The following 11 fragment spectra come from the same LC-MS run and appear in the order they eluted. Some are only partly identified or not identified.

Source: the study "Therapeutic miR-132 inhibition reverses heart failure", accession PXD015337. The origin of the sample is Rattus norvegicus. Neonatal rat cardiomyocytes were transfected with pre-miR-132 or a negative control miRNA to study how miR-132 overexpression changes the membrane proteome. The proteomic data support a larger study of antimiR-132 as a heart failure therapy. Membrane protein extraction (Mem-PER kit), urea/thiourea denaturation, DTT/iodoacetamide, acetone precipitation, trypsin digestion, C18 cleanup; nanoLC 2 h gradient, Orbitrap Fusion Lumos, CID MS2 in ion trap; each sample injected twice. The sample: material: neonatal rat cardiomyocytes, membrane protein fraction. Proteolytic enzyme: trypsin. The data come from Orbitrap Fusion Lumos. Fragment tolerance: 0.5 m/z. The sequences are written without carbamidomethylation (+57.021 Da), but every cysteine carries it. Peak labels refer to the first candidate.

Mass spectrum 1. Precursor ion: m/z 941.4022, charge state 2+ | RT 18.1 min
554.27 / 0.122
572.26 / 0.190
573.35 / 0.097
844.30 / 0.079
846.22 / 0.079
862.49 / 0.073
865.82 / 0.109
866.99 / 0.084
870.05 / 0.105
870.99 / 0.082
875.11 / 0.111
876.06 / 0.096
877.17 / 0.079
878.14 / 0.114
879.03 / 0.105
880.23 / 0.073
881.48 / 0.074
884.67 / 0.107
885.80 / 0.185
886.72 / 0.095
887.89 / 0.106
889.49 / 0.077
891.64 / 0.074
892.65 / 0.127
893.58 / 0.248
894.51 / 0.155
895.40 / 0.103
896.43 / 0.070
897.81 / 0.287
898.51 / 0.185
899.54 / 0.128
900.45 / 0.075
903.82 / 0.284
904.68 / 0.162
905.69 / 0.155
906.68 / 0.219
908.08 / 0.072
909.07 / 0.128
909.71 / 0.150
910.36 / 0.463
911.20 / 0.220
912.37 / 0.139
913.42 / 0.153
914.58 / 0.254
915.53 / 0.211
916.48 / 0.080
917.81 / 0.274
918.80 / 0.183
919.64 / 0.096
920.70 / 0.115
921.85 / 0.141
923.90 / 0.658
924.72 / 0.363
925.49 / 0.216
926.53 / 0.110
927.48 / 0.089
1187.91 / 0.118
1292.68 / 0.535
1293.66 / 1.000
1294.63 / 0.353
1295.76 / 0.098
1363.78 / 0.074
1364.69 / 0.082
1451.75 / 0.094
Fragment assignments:
- 892.65: y8
- 1292.68: y12
- 1363.78: y13
- 889.49: b10
- 572.26: b7-H2O
Leading candidate: GSGTESAPSDTDASSEVER (confidence 90%)

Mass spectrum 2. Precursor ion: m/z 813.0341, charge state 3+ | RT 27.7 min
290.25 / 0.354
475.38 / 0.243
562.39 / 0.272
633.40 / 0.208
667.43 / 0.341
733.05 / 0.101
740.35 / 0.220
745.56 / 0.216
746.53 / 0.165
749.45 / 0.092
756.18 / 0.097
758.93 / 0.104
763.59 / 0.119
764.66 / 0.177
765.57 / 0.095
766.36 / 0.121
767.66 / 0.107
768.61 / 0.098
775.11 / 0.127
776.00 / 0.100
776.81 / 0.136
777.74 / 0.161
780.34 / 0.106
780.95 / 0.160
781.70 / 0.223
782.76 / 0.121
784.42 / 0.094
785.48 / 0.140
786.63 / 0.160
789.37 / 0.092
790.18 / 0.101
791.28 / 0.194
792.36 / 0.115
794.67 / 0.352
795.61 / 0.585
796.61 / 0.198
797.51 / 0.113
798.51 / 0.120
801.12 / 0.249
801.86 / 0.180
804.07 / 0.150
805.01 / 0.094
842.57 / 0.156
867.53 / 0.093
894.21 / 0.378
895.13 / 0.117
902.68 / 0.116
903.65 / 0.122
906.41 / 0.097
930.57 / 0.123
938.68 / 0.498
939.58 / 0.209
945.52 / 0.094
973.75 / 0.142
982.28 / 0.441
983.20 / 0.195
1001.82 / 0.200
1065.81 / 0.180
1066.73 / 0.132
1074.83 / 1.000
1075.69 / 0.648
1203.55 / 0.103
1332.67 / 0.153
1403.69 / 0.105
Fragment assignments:
- 290.25: y3
- 475.38: y5
- 562.39: y6
- 633.40: y7
- 906.41: y10
- 930.57: b10
- 1203.55: b13
- 1332.67: b14
- 1403.69: b15
- 766.36: b16++
- 867.53: b18++
- 938.68: b20++
- 982.28: b21++
- 1074.83: b23++
- 784.42: b9-H2O
- 894.21: b19-H2O++
- 1065.81: b23-H2O++
- 745.56: b8 or y16-H2O++
Leading candidate: IAAMASAEGQDSAEAQDSAASGKPSS (confidence 90%)

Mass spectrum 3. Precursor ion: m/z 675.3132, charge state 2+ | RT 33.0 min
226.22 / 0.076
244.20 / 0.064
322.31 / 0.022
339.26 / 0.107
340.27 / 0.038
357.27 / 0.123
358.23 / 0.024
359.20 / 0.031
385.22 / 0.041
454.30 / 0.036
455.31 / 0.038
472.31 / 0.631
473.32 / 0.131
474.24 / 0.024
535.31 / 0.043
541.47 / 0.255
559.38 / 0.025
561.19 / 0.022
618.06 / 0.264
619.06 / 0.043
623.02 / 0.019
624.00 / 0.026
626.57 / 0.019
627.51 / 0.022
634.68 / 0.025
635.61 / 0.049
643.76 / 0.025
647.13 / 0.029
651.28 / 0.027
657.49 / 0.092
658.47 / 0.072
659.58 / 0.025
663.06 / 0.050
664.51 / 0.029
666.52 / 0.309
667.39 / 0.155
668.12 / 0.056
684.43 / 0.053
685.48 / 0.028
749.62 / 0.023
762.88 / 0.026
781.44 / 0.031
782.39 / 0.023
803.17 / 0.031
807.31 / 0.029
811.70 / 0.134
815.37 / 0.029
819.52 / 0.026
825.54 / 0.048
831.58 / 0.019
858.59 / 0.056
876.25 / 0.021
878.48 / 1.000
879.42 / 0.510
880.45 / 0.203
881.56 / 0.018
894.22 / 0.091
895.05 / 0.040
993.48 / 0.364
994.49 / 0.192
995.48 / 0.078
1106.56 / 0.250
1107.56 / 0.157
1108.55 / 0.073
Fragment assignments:
- 535.31: y4
- 781.44: y6
- 878.48: y7
- 993.48: y8
- 1106.56: y9
- 618.06: y10++
- 244.20: b2
- 357.27: b3
- 472.31: b4
- 684.43: b6
- 815.37: b7
- 226.22: b2-H2O
- 339.26: b3-H2O
- 454.30: b4-H2O
- 455.31: b4-NH3
- 666.52: parent-H2O++
- 358.23: b3 isotope
- 473.32: b4 isotope
- 685.48: b6 isotope
- 879.42: y7 isotope
- 994.49: y8 isotope
- 1107.56: y9 isotope
Leading candidate: DKLDPDMSLCR (confidence 99%)

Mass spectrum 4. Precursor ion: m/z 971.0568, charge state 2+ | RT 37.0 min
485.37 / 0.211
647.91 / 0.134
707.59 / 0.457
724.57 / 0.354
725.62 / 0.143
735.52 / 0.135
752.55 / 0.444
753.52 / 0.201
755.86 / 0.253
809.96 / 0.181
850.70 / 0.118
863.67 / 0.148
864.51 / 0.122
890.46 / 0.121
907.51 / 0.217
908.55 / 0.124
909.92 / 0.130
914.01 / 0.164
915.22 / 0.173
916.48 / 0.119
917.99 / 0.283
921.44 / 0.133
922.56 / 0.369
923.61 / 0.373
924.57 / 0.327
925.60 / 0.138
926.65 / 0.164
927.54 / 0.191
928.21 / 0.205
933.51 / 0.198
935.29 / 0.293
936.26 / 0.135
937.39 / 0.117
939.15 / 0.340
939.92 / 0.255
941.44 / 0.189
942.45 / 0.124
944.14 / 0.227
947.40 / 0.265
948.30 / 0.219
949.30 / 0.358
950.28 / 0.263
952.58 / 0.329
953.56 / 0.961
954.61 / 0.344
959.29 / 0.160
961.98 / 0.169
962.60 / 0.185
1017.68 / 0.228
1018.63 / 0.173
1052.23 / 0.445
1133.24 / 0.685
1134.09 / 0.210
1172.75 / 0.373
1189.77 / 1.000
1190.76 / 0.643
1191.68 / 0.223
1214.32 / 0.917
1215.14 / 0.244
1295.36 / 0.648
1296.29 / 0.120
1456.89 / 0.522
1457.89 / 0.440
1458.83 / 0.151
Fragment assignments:
- 924.57: y9
- 1189.77: y12
- 1456.89: y15
- 850.70: y17++
- 485.37: b4
- 752.55: b7
- 1017.68: b10
- 907.51: y9-NH3
- 735.52: b7-NH3
- 961.98: parent-H2O++
- 753.52: b7 isotope
- 908.55: y9-NH3 isotope
- 925.60: y9 isotope
- 1018.63: b10 isotope
- 1190.76: y12 isotope
- 1457.89: y15 isotope
Leading candidate: LQSRPAVPPAPGPGQVTLR (confidence 60%)

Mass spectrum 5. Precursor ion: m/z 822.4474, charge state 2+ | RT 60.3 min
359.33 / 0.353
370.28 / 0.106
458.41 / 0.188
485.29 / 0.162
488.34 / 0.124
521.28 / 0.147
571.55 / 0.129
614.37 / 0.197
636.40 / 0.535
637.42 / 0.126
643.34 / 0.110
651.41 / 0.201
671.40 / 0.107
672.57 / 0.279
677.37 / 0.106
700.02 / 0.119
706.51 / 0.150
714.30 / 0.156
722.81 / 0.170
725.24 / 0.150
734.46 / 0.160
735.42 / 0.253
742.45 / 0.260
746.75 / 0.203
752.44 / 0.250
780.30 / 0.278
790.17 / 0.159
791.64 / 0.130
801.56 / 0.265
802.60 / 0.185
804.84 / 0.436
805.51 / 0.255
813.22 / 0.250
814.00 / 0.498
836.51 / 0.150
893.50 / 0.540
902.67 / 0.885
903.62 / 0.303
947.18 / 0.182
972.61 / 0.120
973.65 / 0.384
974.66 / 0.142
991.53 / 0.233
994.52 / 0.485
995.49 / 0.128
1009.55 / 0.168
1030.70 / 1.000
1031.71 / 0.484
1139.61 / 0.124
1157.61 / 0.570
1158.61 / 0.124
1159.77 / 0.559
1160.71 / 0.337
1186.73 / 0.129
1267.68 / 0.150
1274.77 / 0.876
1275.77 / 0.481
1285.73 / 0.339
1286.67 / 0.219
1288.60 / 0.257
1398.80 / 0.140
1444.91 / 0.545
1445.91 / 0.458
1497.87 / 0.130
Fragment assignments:
- 359.33: y3
- 458.41: y4
- 571.55: y5
- 672.57: y6
- 801.56: y7
- 902.67: y8
- 973.65: y9
- 1030.70: y10
- 1159.77: y11
- 1274.77: y12
- 1444.91: y14
- 370.28: b4
- 485.29: b5
- 614.37: b6
- 671.40: b7
- 742.45: b8
- 972.61: b10
- 1186.73: b12
- 1285.73: b13
- 1398.80: b14
- 1497.87: b15
- 1267.68: b13-H2O
- 643.34: a7
- 903.62: y8 isotope
- 974.66: y9 isotope
- 1031.71: y10 isotope
- 1160.71: y11 isotope
- 1275.77: y12 isotope
- 1286.67: b13 isotope
- 1445.91: y14 isotope
Leading candidate: AQGLDEGATETLVLVK (confidence 99%)

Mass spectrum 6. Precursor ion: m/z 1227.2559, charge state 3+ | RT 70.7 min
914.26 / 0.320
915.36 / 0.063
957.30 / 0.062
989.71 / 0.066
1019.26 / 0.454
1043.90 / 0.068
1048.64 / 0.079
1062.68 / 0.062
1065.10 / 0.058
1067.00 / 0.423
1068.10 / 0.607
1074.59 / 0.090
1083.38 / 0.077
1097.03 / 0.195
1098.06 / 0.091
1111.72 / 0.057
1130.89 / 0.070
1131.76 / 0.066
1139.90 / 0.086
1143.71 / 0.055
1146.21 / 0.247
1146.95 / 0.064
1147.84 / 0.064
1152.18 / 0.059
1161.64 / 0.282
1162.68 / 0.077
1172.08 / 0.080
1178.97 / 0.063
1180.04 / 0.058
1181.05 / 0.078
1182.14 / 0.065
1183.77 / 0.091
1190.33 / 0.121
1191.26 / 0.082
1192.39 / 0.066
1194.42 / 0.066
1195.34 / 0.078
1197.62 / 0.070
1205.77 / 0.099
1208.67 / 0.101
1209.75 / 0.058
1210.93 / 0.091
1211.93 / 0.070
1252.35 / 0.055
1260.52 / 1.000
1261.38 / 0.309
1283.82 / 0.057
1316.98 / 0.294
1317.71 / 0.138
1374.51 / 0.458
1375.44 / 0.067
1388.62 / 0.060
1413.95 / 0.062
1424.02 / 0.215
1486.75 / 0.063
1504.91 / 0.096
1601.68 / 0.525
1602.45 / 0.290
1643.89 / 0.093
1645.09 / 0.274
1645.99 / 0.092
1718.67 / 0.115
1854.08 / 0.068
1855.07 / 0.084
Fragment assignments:
- 1486.75: y14
- 914.26: y17++
- 1019.26: y19++
- 1083.38: y20++
- 1147.84: y21++
- 1260.52: y23++
- 1316.98: y24++
- 1374.51: y25++
- 1424.02: y26++
- 1601.68: y29++
- 1068.10: y29+++
- 1645.09: y30++
- 1097.03: y30+++
- 1718.67: y31++
- 1146.21: y31+++
- 1183.77: y32+++
- 1048.64: b9
- 1854.08: b16
- 1190.33: b21++
- 1197.62: y11-NH3
- 1181.05: b21-H2O++
- 1161.64: b10 or b20++
- 1855.07: b16 isotope
Leading candidate: MLFSPEEVDLPQEQPLPDQQGSPKPGEESLSDR (confidence 90%)

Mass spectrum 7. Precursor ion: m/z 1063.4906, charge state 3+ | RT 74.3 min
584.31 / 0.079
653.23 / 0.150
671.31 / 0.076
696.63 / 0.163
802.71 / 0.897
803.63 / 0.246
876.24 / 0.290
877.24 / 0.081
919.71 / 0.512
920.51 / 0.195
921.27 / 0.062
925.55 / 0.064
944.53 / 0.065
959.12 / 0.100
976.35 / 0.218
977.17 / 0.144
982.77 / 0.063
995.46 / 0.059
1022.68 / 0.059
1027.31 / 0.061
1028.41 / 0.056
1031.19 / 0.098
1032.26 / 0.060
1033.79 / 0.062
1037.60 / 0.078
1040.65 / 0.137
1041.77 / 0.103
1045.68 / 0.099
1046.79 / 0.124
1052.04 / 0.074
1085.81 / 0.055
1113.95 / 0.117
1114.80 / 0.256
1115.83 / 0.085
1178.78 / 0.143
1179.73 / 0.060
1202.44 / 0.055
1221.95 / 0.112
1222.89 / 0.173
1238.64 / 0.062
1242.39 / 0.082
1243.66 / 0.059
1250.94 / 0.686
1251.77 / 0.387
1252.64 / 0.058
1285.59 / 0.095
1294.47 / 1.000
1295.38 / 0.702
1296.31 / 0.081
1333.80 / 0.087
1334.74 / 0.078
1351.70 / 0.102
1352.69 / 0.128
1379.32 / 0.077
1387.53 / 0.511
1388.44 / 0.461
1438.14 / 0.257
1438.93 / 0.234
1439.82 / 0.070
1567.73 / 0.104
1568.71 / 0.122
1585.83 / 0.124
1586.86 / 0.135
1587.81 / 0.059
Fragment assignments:
- 653.23: y12++
- 696.63: y13++
- 802.71: y15++
- 876.24: y16++
- 919.71: y17++
- 976.35: y18++
- 1040.65: y19++
- 1178.78: y21++
- 1250.94: y23++
- 1294.47: y24++
- 1387.53: y25++
- 925.55: y25+++
- 1438.14: y26++
- 959.12: y26+++
- 1238.64: b12
- 1351.70: b13
- 1585.83: b15
- 1045.68: y9-H2O
- 1586.86: y15-NH3
- 671.31: b7-H2O
- 944.53: b10-H2O
- 1567.73: b15-H2O
- 1568.71: b15-H2O isotope
- 1587.81: y15-NH3 isotope
Leading candidate: GGEATWSGSEFEISFPDSPGSQAQVDHLPR (confidence 90%)

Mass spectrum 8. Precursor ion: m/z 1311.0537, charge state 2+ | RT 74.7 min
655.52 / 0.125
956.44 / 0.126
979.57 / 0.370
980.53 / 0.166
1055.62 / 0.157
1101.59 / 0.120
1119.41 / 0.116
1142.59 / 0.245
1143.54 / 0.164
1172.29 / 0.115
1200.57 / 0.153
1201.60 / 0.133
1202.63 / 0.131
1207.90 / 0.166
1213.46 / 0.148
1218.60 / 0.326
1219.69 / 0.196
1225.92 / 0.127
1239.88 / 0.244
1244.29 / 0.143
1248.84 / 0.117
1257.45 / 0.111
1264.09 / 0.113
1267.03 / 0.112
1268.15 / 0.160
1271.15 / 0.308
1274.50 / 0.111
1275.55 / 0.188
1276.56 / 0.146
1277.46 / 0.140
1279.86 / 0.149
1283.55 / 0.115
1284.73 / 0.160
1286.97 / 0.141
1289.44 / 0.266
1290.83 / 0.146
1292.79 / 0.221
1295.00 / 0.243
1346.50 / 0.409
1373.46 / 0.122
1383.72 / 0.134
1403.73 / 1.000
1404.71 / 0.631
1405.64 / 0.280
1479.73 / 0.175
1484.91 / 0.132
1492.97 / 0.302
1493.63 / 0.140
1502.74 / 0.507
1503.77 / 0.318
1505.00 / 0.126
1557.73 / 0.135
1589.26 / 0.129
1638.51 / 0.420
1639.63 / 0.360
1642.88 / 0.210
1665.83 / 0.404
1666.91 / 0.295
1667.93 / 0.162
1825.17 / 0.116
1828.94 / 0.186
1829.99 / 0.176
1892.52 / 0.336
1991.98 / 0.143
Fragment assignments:
- 979.57: y9
- 1142.59: y10
- 1289.44: y11
- 1346.50: y12
- 1403.73: y13
- 1502.74: y14
- 1665.83: y15
- 1828.94: y16
- 1991.98: y17
- 956.44: b7
- 1119.41: b8
- 1218.60: b9
- 1275.55: b10
- 1479.73: b12
- 1642.88: b13
- 1101.59: b8-H2O
- 1200.57: b9-H2O
- 1257.45: b10-H2O
- 980.53: y9 isotope
- 1143.54: y10 isotope
- 1201.60: b9-H2O isotope
- 1219.69: b9 isotope
- 1276.56: b10 isotope
- 1404.71: y13 isotope
- 1503.77: y14 isotope
- 1666.91: y15 isotope
- 1829.99: y16 isotope
Leading candidate: YYSSEYYYVGGFYGGCNEALMK (confidence 90%)

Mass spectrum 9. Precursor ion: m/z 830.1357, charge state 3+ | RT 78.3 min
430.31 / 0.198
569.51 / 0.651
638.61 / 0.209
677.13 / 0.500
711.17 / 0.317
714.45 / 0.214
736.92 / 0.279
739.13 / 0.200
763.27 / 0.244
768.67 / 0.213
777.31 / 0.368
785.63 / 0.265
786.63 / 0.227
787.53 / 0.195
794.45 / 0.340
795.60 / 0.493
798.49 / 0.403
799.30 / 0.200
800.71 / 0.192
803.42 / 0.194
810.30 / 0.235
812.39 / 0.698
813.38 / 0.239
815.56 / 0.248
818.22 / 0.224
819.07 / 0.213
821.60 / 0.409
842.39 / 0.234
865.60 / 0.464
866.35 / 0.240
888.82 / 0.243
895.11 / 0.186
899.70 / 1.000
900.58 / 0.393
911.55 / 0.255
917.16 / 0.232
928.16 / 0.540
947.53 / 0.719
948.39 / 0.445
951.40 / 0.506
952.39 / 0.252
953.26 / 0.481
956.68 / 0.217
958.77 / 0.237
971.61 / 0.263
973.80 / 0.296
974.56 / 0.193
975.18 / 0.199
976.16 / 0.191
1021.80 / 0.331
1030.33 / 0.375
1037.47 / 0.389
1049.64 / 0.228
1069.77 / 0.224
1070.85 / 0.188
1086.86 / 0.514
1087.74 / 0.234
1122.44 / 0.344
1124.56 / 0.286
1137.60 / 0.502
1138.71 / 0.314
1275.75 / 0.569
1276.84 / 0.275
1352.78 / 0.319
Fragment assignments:
- 430.31: y4
- 785.63: y7
- 842.39: y8
- 899.70: y9
- 1069.77: y11
- 888.82: y17++
- 953.26: y18++
- 1137.60: y22++
- 951.40: b9
- 739.13: b14++
- 795.60: b15++
- 917.16: b18++
- 973.80: b19++
- 1030.33: b20++
- 1086.86: b21++
- 1122.44: b22++
- 900.58: y9 isotope
- 952.39: b9 isotope
- 1070.85: y11 isotope
Leading candidate: LTQAAVETHLQNLGLGGELILAAR (confidence 99%)

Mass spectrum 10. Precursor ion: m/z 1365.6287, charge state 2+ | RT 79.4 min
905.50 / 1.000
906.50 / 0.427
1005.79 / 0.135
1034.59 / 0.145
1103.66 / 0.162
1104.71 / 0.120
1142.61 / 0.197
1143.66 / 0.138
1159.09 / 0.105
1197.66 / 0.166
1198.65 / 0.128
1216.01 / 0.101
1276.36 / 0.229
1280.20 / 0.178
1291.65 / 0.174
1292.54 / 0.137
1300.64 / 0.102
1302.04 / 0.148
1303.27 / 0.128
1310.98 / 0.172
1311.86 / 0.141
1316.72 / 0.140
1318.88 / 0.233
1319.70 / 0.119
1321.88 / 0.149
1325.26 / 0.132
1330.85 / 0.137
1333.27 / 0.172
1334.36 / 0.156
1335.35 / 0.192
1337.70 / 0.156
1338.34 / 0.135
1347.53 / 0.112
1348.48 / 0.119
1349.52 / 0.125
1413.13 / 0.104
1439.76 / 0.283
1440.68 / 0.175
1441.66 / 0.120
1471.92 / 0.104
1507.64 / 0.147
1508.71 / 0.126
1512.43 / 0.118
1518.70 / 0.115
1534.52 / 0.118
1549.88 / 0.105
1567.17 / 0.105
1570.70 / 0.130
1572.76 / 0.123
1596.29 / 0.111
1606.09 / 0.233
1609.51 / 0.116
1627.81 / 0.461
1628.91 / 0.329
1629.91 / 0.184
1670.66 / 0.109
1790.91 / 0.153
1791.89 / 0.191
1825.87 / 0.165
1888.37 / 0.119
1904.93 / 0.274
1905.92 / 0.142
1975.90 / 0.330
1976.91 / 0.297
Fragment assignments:
- 905.50: y7
- 1034.59: y8
- 1197.66: y9
- 1439.76: y12
- 1570.70: y13
- 1627.81: y14
- 1790.91: y15
- 1975.90: y17
- 1103.66: b10
- 1291.65: b12
- 1825.87: b17
- 1142.61: b11-H2O
- 1904.93: y16 or b18-H2O
- 906.50: y7 isotope
- 1104.71: b10 isotope
- 1198.65: y9 isotope
- 1292.54: b12 isotope
- 1440.68: y12 isotope
- 1628.91: y14 isotope
- 1791.89: y15 isotope
- 1976.91: y17 isotope
Leading candidate: TAELLQVANYGMGGQYEPHFDFSR (confidence 90%)

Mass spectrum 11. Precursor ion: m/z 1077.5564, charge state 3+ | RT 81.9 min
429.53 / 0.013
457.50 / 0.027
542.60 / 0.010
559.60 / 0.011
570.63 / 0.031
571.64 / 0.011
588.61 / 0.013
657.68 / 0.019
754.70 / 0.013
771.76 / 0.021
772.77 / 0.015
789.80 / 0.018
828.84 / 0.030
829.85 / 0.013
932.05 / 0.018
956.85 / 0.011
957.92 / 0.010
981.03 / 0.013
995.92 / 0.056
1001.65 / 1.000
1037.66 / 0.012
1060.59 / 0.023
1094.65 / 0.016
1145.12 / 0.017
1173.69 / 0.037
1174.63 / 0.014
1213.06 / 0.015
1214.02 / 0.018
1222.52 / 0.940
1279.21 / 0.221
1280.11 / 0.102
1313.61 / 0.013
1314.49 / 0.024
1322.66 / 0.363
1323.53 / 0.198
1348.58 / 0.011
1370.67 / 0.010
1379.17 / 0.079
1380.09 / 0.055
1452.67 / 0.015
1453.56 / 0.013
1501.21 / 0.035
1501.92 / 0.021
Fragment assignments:
- 1322.66: y24++
- 1379.17: y25++
- 1501.21: y27++
- 995.92: b18++
Leading candidate: ETPFLSNPGTNLVFEDEVTALQPEVDKLK (confidence 90%)